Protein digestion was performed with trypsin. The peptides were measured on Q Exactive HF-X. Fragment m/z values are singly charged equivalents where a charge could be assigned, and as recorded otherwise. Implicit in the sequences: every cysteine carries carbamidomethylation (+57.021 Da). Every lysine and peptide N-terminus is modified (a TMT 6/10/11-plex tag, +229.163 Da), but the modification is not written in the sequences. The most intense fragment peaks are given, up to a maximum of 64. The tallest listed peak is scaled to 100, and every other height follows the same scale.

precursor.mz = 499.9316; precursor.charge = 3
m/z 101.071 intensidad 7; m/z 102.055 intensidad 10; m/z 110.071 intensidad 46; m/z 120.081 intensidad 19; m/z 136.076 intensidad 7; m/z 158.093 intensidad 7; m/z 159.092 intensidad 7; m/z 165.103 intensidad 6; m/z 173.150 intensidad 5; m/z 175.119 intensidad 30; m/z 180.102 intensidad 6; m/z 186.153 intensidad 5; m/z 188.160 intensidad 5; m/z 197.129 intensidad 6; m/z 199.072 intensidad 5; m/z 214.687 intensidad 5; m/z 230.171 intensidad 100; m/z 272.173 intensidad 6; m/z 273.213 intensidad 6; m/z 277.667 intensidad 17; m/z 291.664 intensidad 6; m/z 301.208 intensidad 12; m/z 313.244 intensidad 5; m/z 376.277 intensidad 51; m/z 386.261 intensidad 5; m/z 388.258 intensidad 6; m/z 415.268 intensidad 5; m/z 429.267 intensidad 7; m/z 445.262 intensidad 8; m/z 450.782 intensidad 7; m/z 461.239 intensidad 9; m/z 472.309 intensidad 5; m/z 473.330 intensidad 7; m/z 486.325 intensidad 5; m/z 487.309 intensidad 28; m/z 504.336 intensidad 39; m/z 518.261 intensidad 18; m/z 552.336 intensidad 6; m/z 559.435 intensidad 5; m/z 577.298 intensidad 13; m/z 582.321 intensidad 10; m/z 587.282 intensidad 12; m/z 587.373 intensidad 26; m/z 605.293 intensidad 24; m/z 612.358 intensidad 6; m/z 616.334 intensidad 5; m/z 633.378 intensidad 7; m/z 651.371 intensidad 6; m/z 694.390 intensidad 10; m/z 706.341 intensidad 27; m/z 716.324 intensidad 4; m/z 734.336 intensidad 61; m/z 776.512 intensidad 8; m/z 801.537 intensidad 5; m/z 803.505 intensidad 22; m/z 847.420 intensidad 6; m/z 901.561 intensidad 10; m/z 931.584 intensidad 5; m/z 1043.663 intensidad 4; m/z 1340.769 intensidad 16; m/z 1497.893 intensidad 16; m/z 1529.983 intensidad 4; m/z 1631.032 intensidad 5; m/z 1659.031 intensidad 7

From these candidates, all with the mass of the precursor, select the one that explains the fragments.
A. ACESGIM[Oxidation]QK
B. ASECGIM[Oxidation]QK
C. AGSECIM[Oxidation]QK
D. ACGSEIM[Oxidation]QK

D, namely ACGSEIM[Oxidation]QK. Ion matches (b and y): 7 for A, 6 for B, 7 for C and 9 for D.

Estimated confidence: 99%
Explained peaks: 101.071 is imm(Q), 102.055 is imm(E), 230.171 is tag ion, 273.213 is a1, 301.208 is b1, 376.277 is y1, 461.239 is b2, 486.325 is y2-18, 487.309 is y2-17, 504.336 is y2, 518.261 is b3, 577.298 is a4, 587.282 is b4-18, 587.373 is y3-64, 605.293 is b4, 651.371 is y3, 706.341 is a5, 716.324 is b5-18, 734.336 is b5, 847.420 is b6